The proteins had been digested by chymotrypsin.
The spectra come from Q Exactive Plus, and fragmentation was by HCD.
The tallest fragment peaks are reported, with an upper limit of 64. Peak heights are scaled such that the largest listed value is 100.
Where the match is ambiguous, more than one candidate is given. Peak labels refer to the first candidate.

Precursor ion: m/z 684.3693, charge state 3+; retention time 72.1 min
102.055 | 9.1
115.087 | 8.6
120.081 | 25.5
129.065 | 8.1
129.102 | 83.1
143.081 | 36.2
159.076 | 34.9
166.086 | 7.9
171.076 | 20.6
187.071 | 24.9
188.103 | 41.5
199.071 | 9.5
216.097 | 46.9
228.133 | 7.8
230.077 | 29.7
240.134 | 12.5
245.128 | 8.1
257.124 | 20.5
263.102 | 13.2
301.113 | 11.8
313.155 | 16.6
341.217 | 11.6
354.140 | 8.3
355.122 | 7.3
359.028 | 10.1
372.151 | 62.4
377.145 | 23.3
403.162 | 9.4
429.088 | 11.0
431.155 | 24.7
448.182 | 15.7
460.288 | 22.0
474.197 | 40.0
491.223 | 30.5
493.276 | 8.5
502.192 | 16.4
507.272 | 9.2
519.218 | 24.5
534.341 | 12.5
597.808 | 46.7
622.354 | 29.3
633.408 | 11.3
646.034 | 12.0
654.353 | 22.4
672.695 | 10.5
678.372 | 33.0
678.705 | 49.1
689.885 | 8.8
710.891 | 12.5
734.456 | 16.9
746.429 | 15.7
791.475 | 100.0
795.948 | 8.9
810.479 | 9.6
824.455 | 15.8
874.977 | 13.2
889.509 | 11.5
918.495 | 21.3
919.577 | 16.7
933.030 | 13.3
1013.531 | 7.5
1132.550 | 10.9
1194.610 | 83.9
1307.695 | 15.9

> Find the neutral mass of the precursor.
(m/z − 1.00728) × 3 = 2050.086 Da.

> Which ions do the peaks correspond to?
y7 791.475, parent-NH3(3+) 678.705, int. ASG 216.097, a2 159.076, parent-H2O(3+) 678.372, y18(3+) 622.354, F immonium 120.081, b2 187.071, y8(2+) 460.288, y6 734.456, y8 919.577, y14(2+) 746.429, y18(2+) 933.030, y4 534.341, y19(3+) 646.034, y17(2+) 889.509, y5 633.408, b12 1132.550, y15(2+) 810.479, E immonium 102.055, y13(2+) 689.885, y1 166.086

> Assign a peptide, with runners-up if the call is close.
DASGTKLATASEKGTVIRVF (confidence 90%)